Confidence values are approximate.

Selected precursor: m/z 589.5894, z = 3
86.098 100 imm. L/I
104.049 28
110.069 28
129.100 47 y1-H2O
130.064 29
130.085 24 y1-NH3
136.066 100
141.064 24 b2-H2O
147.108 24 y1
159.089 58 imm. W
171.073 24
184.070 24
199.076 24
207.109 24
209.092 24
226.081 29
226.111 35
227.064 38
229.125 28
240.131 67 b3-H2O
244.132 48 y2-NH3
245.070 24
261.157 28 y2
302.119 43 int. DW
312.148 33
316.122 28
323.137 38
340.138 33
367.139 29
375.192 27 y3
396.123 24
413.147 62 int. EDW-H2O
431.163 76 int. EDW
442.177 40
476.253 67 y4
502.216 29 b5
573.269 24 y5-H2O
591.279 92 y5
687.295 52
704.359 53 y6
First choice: ASVEDWEDMIDTNNK
Confidence in the match: secure, 99%
PTMs: none; Molecular formula: C73H111N19O30S; Theoretical neutral mass: 1765.7465 Da; Explained intensity: 55%; Precursor neutral mass: 1765.746 Da; Order taken from the database: A1-D5, W6-M9

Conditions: Enzyme: trypsin.